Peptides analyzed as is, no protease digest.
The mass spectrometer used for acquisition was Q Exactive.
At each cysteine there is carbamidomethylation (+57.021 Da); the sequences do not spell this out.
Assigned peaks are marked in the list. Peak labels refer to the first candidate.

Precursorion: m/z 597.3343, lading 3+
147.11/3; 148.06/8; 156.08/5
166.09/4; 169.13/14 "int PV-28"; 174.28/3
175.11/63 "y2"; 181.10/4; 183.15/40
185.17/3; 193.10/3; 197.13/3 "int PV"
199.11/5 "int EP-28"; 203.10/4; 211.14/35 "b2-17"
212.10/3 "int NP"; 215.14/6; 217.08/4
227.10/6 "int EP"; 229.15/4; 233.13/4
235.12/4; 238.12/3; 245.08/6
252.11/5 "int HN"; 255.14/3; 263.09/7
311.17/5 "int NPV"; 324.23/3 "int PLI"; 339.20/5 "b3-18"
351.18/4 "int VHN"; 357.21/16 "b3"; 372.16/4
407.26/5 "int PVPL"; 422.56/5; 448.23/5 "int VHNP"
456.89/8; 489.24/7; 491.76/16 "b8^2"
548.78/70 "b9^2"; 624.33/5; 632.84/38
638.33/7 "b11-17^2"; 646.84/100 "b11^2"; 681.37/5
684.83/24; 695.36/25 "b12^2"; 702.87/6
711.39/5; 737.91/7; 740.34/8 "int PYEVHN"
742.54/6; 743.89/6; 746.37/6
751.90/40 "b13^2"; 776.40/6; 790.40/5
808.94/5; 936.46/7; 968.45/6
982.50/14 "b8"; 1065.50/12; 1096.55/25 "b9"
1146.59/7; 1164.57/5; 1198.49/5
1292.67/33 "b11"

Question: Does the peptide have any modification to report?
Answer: No modification to report.

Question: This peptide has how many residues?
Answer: Residue count: 16.

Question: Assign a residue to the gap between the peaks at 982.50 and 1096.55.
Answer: The distance between the peaks is 114.05, which fits the residue mass of asparagine (N), 114.04.

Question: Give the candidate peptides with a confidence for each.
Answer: KVEPYEVHNPVPLIVG [near certain, 99%]